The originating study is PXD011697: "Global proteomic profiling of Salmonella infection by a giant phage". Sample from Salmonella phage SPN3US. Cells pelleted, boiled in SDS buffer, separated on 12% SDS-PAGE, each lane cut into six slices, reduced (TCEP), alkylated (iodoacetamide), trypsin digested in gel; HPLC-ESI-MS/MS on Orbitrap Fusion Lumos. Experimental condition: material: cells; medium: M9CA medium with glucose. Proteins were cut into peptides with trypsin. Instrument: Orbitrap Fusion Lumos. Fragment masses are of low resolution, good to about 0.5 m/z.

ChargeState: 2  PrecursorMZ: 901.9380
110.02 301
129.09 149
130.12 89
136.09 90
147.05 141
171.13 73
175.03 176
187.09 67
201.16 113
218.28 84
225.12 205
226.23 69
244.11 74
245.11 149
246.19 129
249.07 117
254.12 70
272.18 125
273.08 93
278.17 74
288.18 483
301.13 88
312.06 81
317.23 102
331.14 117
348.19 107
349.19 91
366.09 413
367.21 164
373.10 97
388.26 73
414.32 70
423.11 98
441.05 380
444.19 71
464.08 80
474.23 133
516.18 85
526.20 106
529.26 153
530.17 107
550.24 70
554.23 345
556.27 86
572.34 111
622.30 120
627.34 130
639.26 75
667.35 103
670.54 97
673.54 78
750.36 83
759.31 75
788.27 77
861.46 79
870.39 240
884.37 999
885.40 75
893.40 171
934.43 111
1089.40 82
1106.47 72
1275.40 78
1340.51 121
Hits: {"DLHYWSLENEQAAVK": "99%"}
Elemental formula: C81H119N21O26 | Theoretical neutral mass: 1801.8635 Da | Precursor mass error: -1.1 ppm | Explained intensity: 24% | Observed mass: 1801.861 Da
Fragment assignments: [(366.09, "b3"), (110.02, "H immonium"), (870.39, "y8-H2O"), (529.26, "b4"), (129.09, "y1-H2O"), (147.05, "y1"), (627.34, "y6-H2O"), (201.16, "a2"), (348.19, "b3-H2O"), (317.23, "y3"), (136.09, "Y immonium"), (516.18, "y5"), (759.31, "y7"), (388.26, "y4")]